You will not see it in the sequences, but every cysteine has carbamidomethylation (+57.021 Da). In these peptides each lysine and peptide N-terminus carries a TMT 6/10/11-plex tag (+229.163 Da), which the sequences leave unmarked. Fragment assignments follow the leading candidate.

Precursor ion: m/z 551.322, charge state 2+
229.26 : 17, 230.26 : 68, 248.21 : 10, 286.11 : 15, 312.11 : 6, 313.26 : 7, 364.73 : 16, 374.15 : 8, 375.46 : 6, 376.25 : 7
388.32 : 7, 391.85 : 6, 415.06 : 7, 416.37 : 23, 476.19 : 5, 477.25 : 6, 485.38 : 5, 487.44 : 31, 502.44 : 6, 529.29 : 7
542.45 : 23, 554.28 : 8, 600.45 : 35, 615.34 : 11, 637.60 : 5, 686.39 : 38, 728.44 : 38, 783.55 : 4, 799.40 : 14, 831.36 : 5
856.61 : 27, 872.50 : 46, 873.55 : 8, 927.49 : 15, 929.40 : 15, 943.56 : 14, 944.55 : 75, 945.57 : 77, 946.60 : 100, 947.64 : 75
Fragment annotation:
* 374.15 = y4
* 502.44 = y5
* 615.34 = y6
* 686.39 = y7
* 416.37 = b1
* 487.44 = b2
* 600.45 = b3
* 728.44 = b4
* 799.40 = b5
* 856.61 = b6
* 927.49 = b7
* 229.26 = y2-NH3
* 286.11 = y3-NH3
* 485.38 = y5-NH3
* 388.32 = a1
* 542.45 = precursor-H2O^2
Candidate sequences: {"WALQAGAR": "confident"}
Modifications: only the fixed ones; Monoisotopic mass: 1100.6294 Da; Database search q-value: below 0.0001; Source protein: UDP-N-acetylhexosamine pyrophosphorylase-like protein 1 (Uap1l1, Q3TW96); Stretches of unproven order: none

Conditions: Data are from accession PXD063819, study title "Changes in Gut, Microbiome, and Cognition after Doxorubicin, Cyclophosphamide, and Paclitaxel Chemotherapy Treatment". The sample is from Mus musculus. Protein cleavage by trypsin. These spectra were measured on Orbitrap Eclipse. Fragments were measured at unit resolution, so match them within 0.5 m/z.